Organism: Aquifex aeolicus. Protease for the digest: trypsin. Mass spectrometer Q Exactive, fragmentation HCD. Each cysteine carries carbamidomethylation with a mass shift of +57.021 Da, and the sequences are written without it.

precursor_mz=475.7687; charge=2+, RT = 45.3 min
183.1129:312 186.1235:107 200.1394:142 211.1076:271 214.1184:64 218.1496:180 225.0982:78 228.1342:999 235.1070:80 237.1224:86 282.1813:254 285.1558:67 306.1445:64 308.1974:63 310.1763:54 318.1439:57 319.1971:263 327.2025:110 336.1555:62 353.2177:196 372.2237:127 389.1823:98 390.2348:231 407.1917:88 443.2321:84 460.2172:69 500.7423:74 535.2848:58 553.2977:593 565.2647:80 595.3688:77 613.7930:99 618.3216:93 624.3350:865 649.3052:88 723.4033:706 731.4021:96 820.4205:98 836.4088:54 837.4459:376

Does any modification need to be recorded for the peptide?
No, nothing to report.

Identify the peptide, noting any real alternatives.
LNVAYATAK [confident]

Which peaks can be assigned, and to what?
| m/z | ion |
|---|---|
| 186.1235 | NV-CO internal |
| 200.1394 | a2+ |
| 211.1076 | b2-NH3+ |
| 214.1184 | NV internal |
| 218.1496 | y2+ |
| 228.1342 | b2+ |
| 235.1070 | AY internal |
| 285.1558 | NVA internal |
| 306.1445 | AYA internal |
| 310.1763 | b3-NH3+ |
| 318.1439 | YAT-H2O internal |
| 319.1971 | y3+ |
| 327.2025 | b3+ |
| 336.1555 | YAT internal |
| 372.2237 | y4-H2O+ |
| 390.2348 | y4+ |
| 407.1917 | AYAT internal |
| 535.2848 | y5-H2O+ |
| 553.2977 | y5+ |
| 624.3350 | y6+ |
| 723.4033 | y7+ |
| 820.4205 | y8-NH3+ |
| 837.4459 | y8+ |